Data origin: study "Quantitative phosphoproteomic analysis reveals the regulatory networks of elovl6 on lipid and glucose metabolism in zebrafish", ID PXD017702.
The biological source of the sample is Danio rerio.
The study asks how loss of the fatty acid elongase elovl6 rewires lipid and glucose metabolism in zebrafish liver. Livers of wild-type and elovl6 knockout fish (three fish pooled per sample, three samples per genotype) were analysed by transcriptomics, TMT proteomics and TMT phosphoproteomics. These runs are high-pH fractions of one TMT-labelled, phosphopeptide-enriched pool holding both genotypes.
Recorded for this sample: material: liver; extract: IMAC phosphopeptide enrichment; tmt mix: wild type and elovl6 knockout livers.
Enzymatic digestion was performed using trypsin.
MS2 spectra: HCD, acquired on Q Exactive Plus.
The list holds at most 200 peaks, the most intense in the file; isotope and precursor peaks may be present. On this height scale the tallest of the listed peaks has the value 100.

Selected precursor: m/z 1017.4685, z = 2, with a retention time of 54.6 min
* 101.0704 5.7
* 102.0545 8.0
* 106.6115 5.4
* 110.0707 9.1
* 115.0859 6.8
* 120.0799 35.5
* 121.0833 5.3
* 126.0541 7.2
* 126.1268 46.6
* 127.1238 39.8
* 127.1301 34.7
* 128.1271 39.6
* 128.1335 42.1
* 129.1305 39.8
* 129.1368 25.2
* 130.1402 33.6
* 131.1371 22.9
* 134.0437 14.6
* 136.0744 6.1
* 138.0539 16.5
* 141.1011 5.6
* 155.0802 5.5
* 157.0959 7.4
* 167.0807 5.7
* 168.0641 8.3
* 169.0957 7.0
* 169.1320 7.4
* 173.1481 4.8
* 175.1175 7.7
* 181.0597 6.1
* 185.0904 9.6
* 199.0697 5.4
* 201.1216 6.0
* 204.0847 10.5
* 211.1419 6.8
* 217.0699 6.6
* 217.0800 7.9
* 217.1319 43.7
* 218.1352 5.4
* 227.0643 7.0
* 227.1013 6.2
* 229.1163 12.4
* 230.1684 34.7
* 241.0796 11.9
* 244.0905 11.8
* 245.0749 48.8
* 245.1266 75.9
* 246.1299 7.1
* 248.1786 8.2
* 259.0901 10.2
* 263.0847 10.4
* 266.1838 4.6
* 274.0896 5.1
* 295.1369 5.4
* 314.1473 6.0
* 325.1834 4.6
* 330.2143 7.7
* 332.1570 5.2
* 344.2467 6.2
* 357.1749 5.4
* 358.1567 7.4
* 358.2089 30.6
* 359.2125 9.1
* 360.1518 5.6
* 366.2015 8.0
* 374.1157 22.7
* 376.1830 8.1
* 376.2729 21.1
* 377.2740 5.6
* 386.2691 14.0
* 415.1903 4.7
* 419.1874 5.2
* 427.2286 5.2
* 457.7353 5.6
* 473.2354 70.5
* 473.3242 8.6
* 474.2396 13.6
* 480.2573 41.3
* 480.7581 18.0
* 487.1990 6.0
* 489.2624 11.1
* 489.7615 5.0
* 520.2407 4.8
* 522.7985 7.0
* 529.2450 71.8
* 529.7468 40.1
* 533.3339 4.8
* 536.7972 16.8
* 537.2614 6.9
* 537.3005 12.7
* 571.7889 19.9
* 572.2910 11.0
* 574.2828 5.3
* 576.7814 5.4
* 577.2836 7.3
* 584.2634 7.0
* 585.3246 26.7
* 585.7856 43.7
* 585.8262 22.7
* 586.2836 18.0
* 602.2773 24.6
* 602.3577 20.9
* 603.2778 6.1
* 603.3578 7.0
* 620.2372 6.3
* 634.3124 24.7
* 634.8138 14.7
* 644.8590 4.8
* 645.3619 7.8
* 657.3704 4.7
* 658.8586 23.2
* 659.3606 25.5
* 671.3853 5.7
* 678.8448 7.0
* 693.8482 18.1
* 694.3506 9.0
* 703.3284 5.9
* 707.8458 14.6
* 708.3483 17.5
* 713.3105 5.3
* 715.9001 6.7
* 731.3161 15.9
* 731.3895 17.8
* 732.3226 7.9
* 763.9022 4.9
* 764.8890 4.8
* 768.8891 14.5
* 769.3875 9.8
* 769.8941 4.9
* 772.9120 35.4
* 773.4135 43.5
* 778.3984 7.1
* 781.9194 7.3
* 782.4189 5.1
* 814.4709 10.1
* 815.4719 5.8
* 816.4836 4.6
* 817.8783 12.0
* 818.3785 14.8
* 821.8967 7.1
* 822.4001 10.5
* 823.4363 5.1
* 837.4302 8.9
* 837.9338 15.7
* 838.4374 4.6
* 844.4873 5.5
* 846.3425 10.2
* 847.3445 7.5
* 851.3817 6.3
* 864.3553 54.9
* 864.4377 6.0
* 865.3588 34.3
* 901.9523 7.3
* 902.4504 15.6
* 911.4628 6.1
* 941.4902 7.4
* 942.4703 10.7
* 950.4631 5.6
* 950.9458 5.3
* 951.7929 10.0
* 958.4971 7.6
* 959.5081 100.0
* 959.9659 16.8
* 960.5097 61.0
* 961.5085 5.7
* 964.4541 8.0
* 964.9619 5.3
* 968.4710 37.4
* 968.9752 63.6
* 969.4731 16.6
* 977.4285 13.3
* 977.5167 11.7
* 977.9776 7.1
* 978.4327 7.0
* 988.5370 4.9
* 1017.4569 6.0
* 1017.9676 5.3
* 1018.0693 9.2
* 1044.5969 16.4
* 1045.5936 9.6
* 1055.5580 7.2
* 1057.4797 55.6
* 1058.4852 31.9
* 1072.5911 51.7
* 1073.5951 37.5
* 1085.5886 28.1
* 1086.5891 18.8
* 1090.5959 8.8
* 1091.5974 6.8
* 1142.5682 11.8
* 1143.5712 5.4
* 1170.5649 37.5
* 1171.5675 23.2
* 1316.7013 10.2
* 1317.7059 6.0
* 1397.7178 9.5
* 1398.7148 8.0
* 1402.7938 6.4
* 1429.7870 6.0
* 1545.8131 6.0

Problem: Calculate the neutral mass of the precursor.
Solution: Result 2032.922 Da; calc: (m/z − 1.00728) × 2.

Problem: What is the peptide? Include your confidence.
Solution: {"(+229.16)-RFS(+79.97)ELDIPFIDEED": 0.99}

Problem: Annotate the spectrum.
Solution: 959.5081 b(6)-H3PO4, 245.1266 int PF, 473.2354 int DIPF, 968.9752 precursor-H3PO4^2 M+1, 960.5097 b(6)-H3PO4 M+1, 1057.4797 b(6), 864.3553 y(7), 1072.5911 b(7)-H3PO4, 245.0749 y(2)-H2O, 126.1268 tag reporter, 217.1319 int PF-CO, 585.7856 b(7)^2, 773.4135 b(11)-H3PO4^2 M+1, 128.1335 tag reporter, 127.1238 tag reporter, 129.1305 tag reporter, 128.1271 tag reporter, 1073.5951 b(7)-H3PO4 M+1, 1170.5649 b(7), 968.4710 precursor-H3PO4^2, 120.0799 imm. F, 772.9120 b(11)-H3PO4^2, 230.1684 cleaved tag, 127.1301 tag reporter, 865.3588 y(7) M+1, 130.1402 tag reporter, 1058.4852 b(6) M+1, 358.2089 int IPF, 585.3246 b(8)-H3PO4^2, 659.3606 b(9)-H3PO4^2 M+1, 129.1368 tag reporter, 634.3124 b(8)^2, 602.2773 int PFIDE, 658.8586 b(9)-H3PO4^2, 1171.5675 b(7) M+1, 131.1371 tag reporter, 374.1157 y(3)-H2O, 585.8262 b(8)-H3PO4^2 M+1, 602.3577 b(3)-H3PO4, 586.2836 b(7)^2 M+1, 708.3483 b(9)^2 M+1, 536.7972 b(7)-H3PO4^2, 969.4731 precursor-H3PO4^2 M+2, 731.3161 int PFIDEE, 837.9338 b(12)-H3PO4^2 M+1, 902.4504 b(13)-H3PO4^2 M+1, 634.8138 b(8)^2 M+1, 707.8458 b(9)^2, 134.0437 y(1), 386.2691 b(1), 474.2396 int DIPF M+1, 977.4285 y(8), 537.3005 b(7)-H3PO4^2 M+1, 229.1163 int LD, 241.0796 int EE-H2O, 1142.5682 a(7), 822.4001 b(11)^2 M+1, 263.0847 y(2), 1316.7013 b(9)-H3PO4, 259.0901 int EE, 846.3425 y(7)-H2O, 359.2125 int IPF M+1, 837.4302 b(12)-H3PO4^2, 376.1830 int FID, 102.0545 imm. E, 732.3226 int PFIDEE M+1, 847.3445 y(7)-H2O M+1, 358.1567 int ELD, 901.9523 b(13)-H3PO4^2, 577.2836 b(7)-H2O^2 M+1, 246.1299 int PF M+1, 821.8967 b(11)^2, 978.4327 y(8) M+1, 603.3578 b(3)-H3PO4 M+1, 211.1419 int IP, 620.2372 y(5), 603.2778 int PFIDE M+1, 1429.7870 b(10)-H3PO4, 1317.7059 b(9)-H3PO4 M+1, 201.1216 int LD-CO, 1017.4569 precursor^2, 487.1990 int IDEE, 961.5085 b(6)-H3PO4 M+2, 844.4873 b(5)-H3PO4, 218.1352 int PF-CO M+1, 576.7814 b(7)-H2O^2, 1143.5712 a(7) M+1, 950.9458 b(13)^2, 121.0833 imm. F M+1, 1017.9676 precursor^2 M+1, 533.3339 b(2), 838.4374 b(12)-H3PO4^2 M+2

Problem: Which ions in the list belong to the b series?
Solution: b1, b2, b6, b7, b8, b9, b11 and b13.

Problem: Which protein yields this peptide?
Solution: Myosin IXb (myo9b, E7FFP7), residues 1961 to 1974.

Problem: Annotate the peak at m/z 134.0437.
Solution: The ion at m/z 134.0437 is y(1), corresponding to the last residue (D), charge 1+.

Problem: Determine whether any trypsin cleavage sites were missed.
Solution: The missed-cleavage count is 1, with no cut after R1.